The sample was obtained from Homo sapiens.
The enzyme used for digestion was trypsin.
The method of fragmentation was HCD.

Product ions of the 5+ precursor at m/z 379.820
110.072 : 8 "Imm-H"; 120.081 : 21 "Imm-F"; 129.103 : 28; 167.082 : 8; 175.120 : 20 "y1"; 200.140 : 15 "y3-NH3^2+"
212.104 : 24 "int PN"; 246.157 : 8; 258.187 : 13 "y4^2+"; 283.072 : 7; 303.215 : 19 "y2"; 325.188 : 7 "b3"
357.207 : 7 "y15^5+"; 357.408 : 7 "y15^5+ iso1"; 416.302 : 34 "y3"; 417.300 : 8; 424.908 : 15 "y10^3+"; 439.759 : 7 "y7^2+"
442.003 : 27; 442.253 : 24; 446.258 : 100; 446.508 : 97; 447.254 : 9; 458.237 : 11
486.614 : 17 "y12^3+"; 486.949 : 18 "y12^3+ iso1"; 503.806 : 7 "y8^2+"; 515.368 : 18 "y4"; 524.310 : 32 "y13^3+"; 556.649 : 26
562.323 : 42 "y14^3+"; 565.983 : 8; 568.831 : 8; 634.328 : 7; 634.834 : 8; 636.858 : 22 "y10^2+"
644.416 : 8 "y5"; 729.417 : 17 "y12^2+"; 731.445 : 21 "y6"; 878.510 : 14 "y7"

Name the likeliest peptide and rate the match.
LPNLGKHEKFSEVLKR
Assignment confidence: very likely, 90%